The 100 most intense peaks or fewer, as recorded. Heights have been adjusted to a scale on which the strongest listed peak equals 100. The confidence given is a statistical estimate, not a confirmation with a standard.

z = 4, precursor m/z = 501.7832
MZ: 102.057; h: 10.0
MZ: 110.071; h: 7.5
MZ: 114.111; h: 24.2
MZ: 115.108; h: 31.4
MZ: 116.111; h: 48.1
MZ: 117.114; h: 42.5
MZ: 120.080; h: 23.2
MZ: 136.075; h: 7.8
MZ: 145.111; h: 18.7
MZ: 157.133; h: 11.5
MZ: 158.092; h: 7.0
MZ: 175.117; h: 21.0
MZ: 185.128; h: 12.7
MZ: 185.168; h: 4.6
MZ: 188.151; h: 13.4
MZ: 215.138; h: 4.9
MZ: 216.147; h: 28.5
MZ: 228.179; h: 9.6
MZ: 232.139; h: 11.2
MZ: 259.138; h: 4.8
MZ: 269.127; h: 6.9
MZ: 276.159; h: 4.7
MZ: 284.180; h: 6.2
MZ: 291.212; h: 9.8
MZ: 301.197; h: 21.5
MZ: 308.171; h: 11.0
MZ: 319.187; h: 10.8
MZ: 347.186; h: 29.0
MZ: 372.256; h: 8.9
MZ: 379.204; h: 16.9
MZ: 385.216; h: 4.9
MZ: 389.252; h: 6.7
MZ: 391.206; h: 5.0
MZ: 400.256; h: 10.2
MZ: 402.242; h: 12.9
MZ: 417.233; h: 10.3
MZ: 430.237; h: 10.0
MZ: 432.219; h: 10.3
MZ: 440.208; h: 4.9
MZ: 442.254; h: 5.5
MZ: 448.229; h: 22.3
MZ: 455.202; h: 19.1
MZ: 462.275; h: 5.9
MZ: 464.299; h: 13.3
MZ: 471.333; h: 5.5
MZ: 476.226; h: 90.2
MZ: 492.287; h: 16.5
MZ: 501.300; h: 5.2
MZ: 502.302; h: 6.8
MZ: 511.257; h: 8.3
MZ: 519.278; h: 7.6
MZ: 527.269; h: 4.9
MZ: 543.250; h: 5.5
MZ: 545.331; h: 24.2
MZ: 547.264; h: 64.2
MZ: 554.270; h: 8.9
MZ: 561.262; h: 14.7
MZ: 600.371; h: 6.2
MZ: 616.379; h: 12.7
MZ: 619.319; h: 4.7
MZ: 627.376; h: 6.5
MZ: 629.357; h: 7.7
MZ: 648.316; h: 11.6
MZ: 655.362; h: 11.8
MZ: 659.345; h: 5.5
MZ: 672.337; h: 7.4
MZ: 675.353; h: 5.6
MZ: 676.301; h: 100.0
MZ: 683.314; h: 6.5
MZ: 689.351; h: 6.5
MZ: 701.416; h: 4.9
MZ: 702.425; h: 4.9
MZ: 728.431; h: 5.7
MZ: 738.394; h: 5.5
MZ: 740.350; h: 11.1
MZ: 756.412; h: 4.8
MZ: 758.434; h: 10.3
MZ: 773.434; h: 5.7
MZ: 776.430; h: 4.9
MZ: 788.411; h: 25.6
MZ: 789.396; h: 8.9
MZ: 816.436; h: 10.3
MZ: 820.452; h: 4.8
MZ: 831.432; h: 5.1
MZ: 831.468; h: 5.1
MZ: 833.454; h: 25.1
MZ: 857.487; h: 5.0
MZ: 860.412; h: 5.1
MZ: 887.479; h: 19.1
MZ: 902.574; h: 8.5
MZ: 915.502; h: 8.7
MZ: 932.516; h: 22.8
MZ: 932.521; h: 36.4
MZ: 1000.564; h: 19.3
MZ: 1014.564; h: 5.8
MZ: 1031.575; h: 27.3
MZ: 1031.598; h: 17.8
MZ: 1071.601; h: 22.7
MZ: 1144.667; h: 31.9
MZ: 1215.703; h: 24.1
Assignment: (itraq4)-AMEAEIALVVK(itraq4)EQER
Confidence: very strong, 99%
Mods: an iTRAQ 4-plex tag on the N-terminus and an iTRAQ 4-plex tag on K11
Molecular formula: C81[13C]6H150N22[15N]2O27S
Calculated monoisotopic mass: 2003.0965 Da
Mass error: +3.6 ppm
Explained intensity: 54%
Backbone bonds with an ion: 13 of 14
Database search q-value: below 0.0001
Protein's organism: Acidithiobacillus ferrooxidans
Precursor neutral mass: 2003.104 Da
Annotated peaks:
114.11  reporter
115.11  reporter
116.11  reporter
117.11  reporter
157.13  internal IA-CO
158.09  y1-NH3
175.12  y1
185.13  internal IA
188.15  a1
216.15  b1
319.19  a2
347.19  b2
402.24  internal K(itraq4)E
417.23  y5 2+
432.22  y3
448.23  a3
476.23  b3
543.25  y4-H2O
547.26  b4
561.26  y4
659.35  internal K(itraq4)EQE
676.30  b5
789.40  b6
816.44  y5-NH3
820.45  y13-H2O 2+
833.45  y5
860.41  b7
915.50  b14 2+
932.52  y6
1014.56  y7-NH3
1031.60  y7
1144.67  y8
1215.70  y9

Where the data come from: Sample: Acidithiobacillus ferrooxidans ATCC 53993. The sample: strain: ATCC 53993; material: cells; itraq mix: control (114), adapted to 100 mM CdSO4 (115), 60 min shock in 75 mM CdSO4 (116). Proteolysis was carried out with trypsin. The measurements were made on TripleTOF 5600.